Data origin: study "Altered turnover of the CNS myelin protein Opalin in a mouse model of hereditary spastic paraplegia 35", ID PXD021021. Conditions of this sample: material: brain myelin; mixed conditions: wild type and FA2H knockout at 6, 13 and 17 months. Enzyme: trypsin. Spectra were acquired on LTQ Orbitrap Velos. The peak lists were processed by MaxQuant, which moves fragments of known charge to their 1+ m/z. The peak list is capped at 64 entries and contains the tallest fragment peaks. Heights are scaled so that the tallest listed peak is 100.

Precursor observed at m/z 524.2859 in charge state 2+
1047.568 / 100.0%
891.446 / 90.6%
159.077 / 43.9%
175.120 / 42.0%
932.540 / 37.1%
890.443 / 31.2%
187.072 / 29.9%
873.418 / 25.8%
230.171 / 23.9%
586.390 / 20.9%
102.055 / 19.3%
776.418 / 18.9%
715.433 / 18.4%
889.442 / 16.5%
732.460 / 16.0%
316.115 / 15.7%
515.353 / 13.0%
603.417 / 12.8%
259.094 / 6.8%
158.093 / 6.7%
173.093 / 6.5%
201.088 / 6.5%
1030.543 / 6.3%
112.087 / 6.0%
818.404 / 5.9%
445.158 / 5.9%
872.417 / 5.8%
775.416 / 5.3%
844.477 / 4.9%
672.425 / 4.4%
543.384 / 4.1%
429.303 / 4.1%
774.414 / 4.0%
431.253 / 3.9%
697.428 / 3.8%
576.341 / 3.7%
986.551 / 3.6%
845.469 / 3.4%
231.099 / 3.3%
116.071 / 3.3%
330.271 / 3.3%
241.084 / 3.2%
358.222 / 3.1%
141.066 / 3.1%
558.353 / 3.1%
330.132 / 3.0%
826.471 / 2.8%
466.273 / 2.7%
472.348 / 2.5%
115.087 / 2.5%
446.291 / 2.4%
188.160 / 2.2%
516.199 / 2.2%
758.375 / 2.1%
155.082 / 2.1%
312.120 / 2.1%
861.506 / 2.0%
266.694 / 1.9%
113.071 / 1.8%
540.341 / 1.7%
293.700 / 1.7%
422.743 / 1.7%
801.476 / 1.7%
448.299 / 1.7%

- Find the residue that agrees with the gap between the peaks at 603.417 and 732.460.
  The difference is 129.043, which corresponds to glutamate (E), residue mass 129.043.

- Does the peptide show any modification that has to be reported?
  Yes. Modification list: a TMT 6/10/11-plex tag on K6.

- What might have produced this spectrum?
  DAEEAK[+229.1629]R
Match probability: 0.99
Next best: none

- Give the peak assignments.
  102.055  imm E
112.087  imm R-17
158.093  y1-17
159.077  a2
175.120  y1
187.072  b2
230.171  tag ion
312.120  internal AEE-18
316.115  b3
330.132  internal AEE
358.222  y4-17^2
422.743  y5-17^2
431.253  y5^2
445.158  b4
515.353  y2-17
516.199  b5
586.390  y3-17
603.417  y3
715.433  y4-17
732.460  y4
844.477  y5-17
861.506  y5
932.540  y6
1047.568  precursor

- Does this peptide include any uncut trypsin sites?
  Missed cleavages: 1; C-terminal to K6.

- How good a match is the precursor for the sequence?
  We calculate m/z 524.2852, so the error is +1.3 ppm.